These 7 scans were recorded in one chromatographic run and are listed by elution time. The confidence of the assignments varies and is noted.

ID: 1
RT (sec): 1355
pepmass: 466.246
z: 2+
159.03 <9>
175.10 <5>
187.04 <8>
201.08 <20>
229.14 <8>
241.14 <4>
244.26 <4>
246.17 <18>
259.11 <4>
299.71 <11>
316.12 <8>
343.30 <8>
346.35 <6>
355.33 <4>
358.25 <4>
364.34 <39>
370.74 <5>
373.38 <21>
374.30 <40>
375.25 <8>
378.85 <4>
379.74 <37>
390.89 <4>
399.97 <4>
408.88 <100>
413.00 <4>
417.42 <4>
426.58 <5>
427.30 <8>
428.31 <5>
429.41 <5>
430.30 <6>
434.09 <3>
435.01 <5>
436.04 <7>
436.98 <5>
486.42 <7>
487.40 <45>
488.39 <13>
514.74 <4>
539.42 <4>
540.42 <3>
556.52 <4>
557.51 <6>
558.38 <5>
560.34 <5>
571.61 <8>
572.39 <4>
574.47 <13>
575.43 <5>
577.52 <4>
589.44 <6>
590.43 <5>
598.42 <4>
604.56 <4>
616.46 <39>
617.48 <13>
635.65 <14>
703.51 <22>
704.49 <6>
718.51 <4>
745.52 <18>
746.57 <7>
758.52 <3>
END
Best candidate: N(deam)AEELKAR
Match confidence: 99%
Molecular formula: C38H66N12O15 | Theoretical neutral mass: 930.4771 Da | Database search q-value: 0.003 | Neutral mass: 930.477 Da | Stretches of unproven order: none
Labelled peaks:
175.10	y1+ +R
246.17	y2+ +A
374.30	y3+ +K
487.40	y4+ +L
616.46	y5+ +E
745.52	y6+ +E
373.38	y6++
408.88	y7++ +A
187.04	b2+ +N(deam)A
316.12	b3+ +E
229.14	y2-NH3+
598.42	y5-H2O+
299.71	y5-H2O++
364.34	y6-H2O++
159.03	a2+
375.25	y3+ isotope
488.39	y4+ isotope
617.48	y5+ isotope
746.57	y6+ isotope

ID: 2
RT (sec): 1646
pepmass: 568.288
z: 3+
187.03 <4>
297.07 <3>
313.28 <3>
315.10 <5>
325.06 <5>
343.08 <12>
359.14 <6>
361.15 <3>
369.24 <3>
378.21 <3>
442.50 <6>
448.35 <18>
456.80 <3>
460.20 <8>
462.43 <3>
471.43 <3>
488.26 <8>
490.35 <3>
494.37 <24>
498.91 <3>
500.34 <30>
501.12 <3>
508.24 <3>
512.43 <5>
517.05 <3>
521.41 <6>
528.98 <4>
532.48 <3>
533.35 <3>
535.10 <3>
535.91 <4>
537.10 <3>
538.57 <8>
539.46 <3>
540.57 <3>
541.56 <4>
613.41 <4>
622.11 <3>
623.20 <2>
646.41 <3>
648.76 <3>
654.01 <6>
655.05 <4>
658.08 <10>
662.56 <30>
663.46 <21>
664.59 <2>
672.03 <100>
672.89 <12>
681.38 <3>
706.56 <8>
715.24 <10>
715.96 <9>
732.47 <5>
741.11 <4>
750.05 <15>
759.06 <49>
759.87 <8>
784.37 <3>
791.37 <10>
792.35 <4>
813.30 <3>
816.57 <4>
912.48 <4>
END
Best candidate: ADSSPVKAGVETTTPS(fo)K
Match confidence: 85%
Molecular formula: C71H119N19O29 | Theoretical neutral mass: 1701.8421 Da | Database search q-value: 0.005 | Neutral mass: 1701.842 Da | Stretches of unproven order: P5-G9, P15-K17
Labelled peaks:
359.14	y3+ +PS(fo)K
460.20	y4+ +T
662.56	y6+ +TT
791.37	y7+ +E
672.03	y13++
715.24	y14++ +S
759.06	y15++ +S
816.57	y16++ +D
187.03	b2+ +AD
361.15	b4+ +SS
813.30	b9+
912.48	b10+ +V
750.05	y15-H2O++
343.08	b4-H2O+ or b7++
792.35	y7+ isotope

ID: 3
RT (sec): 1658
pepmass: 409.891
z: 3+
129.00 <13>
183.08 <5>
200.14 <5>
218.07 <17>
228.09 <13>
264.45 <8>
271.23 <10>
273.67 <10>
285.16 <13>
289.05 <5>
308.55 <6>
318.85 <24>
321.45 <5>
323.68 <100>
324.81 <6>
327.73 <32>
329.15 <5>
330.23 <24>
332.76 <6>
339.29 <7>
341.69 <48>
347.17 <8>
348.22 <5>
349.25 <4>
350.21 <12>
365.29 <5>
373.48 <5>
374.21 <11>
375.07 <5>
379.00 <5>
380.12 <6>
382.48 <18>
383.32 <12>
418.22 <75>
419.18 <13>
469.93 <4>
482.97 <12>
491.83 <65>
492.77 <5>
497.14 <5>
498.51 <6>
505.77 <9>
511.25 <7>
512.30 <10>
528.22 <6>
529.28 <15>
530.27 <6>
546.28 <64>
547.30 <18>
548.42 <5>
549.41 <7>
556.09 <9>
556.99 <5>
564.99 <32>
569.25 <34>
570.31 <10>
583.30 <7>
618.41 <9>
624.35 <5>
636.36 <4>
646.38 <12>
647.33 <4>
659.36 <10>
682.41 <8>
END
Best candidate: VKS(fo)PELQAEAK
Match confidence: 85%
Molecular formula: C53H90N14O19 | Theoretical neutral mass: 1226.6507 Da | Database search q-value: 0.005 | Neutral mass: 1226.651 Da | Stretches of unproven order: S3-E5, A10-K11
Labelled peaks:
218.07	y2+ +AK
347.17	y3+ +E
418.22	y4+ +A
546.28	y5+ +Q
273.67	y5++
659.36	y6+ +L
564.99	y10++
228.09	b2+ +VK
569.25	b5+ +S(fo)PE
285.16	b5++
682.41	b6+ +L
341.69	b6++
505.77	b9++ +QAE
329.15	y3-H2O+
529.28	y5-NH3+
491.83	y9-H2O++
330.23	y6++ or y3-NH3+
419.18	y4+ isotope
530.27	y5-NH3+ isotope
547.30	y5+ isotope
570.31	b5+ isotope

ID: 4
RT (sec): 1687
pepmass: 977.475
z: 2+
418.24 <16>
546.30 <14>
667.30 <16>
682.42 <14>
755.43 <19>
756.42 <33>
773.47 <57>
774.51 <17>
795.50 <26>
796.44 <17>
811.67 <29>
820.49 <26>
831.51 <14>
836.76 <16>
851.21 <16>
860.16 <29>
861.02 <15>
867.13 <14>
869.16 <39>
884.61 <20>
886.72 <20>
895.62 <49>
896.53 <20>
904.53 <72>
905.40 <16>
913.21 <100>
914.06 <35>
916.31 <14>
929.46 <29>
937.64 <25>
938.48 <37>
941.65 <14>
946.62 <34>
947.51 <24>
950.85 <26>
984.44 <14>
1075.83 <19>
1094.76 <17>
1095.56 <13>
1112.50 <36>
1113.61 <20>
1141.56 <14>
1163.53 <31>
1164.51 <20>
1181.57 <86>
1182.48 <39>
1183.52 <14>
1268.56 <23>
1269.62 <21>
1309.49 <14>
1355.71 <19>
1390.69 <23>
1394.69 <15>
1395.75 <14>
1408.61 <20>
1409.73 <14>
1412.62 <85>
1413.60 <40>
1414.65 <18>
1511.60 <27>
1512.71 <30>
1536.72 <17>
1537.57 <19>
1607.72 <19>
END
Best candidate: EGKQVGSGVTTDQVQAEAK, carrying a sodium ion in place of a proton (+21.982 Da) at an undetermined site
Match confidence: 90%
Neutral mass: 1952.935 Da
Labelled peaks:
418.24	y4+
546.30	y5+ +Q
773.47	y7+ +QV
1112.50	y10+ +TTD(na)
1268.56	y12+ +GV
1355.71	y13+ +S
1412.62	y14+ +G
1511.60	y15+ +V
756.42	y15++
820.49	y16++ +Q
884.61	y17++ +K
913.21	y18++ +G
1181.57	b12+
1309.49	b13+ +Q
1408.61	b14+ +V
1536.72	b15+ +Q
1607.72	b16+ +A
869.16	b17++ +E
904.53	b18++ +A
755.43	y7-H2O+
1163.53	b12-H2O+
1390.69	b14-H2O+
774.51	y7+ isotope
1113.61	y10+ isotope
1182.48	b12+ isotope
1269.62	y12+ isotope
1409.73	b14+ isotope
1413.60	y14+ isotope
1512.71	y15+ isotope
1537.57	b15+ isotope

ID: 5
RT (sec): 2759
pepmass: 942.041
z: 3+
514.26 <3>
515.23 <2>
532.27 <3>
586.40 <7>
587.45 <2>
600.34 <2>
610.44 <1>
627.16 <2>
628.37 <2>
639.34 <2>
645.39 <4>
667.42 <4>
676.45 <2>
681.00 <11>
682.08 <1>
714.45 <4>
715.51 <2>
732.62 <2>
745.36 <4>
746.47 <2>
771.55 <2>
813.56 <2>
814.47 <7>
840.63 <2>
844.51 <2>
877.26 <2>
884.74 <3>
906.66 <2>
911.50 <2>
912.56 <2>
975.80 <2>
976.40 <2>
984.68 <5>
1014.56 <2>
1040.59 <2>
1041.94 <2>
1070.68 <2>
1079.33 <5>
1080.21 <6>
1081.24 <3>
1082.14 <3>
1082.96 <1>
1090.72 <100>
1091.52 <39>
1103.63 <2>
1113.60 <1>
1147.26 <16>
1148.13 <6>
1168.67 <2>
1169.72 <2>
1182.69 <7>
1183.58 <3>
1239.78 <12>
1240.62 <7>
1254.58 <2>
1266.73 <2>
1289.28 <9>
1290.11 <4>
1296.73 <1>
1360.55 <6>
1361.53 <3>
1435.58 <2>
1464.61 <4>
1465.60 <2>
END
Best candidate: not identified
Neutral mass: 2823.101 Da

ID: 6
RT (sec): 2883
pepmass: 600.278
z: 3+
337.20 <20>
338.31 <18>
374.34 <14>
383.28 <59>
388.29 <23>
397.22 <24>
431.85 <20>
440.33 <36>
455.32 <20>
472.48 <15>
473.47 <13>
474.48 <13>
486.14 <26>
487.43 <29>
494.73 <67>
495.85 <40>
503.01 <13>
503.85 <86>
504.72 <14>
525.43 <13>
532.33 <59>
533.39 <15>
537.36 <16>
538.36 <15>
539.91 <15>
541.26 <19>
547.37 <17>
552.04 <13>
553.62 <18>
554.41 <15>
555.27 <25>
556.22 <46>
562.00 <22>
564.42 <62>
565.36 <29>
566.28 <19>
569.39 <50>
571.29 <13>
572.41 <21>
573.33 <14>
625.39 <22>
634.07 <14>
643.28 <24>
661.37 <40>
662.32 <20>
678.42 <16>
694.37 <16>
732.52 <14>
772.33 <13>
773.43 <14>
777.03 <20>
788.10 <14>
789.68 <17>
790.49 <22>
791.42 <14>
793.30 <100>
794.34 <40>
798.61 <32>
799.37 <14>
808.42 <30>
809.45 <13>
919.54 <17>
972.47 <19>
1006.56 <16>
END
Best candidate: DSGRDYVSQ(-nh3)FEGSALGK
Match confidence: 70%
Neutral mass: 1797.812 Da
Labelled peaks:
388.29	y4+
532.33	y6+ +GS
661.37	y7+ +E
808.42	y8+ +F
919.54	y9+ +Q(-nh3)
1006.56	y10+ +S
503.85	y10++
694.37	b6+
793.30	b7+ +V
397.22	b7++
798.61	b15++
431.85	b8-H2O++
533.39	y6+ isotope
662.32	y7+ isotope
794.34	b7+ isotope
809.45	y8+ isotope

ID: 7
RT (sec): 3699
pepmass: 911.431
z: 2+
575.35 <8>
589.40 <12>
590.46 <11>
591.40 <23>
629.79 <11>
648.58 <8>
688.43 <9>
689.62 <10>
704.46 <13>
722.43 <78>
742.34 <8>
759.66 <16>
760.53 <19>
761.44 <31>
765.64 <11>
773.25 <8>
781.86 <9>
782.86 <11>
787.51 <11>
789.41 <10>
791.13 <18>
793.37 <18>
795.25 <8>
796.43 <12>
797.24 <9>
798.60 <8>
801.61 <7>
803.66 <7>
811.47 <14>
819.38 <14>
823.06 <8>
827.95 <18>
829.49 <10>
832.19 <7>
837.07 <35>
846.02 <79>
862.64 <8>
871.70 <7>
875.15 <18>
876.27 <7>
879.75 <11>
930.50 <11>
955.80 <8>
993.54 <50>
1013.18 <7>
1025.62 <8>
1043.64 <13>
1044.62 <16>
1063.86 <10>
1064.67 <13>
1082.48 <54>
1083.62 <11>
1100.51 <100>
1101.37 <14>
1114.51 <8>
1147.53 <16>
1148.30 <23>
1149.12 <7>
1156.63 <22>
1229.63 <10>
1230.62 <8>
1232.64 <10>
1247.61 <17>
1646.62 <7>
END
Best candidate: STAAM(ox)STYTGIFTDQVL
Match confidence: 90%
Molecular formula: C79H124N18O29S | Theoretical neutral mass: 1820.8502 Da | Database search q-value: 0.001 | Neutral mass: 1820.847 Da | Stretches of unproven order: S1-T7, G10-I11, T13-L17
Labelled peaks:
575.35	y5+
722.43	y6+ +F
993.54	y9+ +TGI
1156.63	y10+ +Y
829.49	b8+
930.50	b9+ +T
1100.51	b11+ +GI
1247.61	b12+ +F
704.46	y6-H2O+
1082.48	b11-H2O+
1229.63	b12-H2O+
1083.62	b11-H2O+ isotope
1101.37	b11+ isotope
1230.62	b12-H2O+ isotope

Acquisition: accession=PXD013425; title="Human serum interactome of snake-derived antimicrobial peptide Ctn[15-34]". Material from Homo sapiens was analysed. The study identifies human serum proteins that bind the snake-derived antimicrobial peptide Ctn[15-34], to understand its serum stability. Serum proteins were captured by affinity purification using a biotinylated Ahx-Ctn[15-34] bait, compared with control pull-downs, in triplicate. The sample: material: serum; extract: affinity purification. Enzyme used for proteolysis: trypsin. Instrument: LTQ Orbitrap Velos (fragmentation by CID). Low-resolution MS/MS; allow 0.5 m/z on fragment masses.